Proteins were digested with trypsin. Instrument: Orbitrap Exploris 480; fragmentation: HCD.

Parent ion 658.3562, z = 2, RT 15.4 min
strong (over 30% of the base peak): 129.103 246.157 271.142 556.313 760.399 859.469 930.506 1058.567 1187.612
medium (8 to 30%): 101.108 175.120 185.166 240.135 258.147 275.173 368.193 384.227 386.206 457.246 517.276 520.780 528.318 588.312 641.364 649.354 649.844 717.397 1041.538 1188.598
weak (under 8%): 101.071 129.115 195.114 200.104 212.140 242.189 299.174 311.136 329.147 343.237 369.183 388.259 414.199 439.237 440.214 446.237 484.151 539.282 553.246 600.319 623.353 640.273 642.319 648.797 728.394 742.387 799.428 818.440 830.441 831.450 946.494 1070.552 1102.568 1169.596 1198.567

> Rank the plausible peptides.
KEQAVTAAAAEAR
Conf.: 99%
Close rivals: -

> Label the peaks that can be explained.
101.07 -> immonium Q, 101.11 -> a1, 129.12 -> immonium R, 175.12 -> y1, 200.10 -> int(QA), 240.14 -> b2-H2O, 246.16 -> y2, 258.15 -> b2, 299.17 -> int(QAV), 311.14 -> int(EQA-H2O), 329.15 -> int(EQA), 368.19 -> b3-H2O, 369.18 -> b3-NH3, 386.21 -> b3, 439.24 -> b4-H2O, 440.21 -> b4-NH3, 446.24 -> y4, 457.25 -> b4, 517.28 -> y5, 520.78 -> y11-H2O^2, 528.32 -> a5, 539.28 -> b5-NH3, 556.31 -> b5, 588.31 -> y6, 642.32 -> y7-NH3, 649.35 -> parent-H2O^2, 649.84 -> parent-NH3^2, 728.39 -> b7, 742.39 -> y8-H2O, 760.40 -> y8, 799.43 -> b8, 859.47 -> y9, 930.51 -> y10, 1041.54 -> y11-NH3, 1058.57 -> y11, 1070.55 -> b11, 1169.60 -> y12-H2O, 1187.61 -> y12

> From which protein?
ATP synthase subunit b (atpF, A0A4P6HP38, Solidesulfovibrio carbinolicus), residues 134 to 146.

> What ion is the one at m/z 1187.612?
m/z 1187.612 = y12; the last 12 residues (EQAVTAAAAEAR), charge 1+.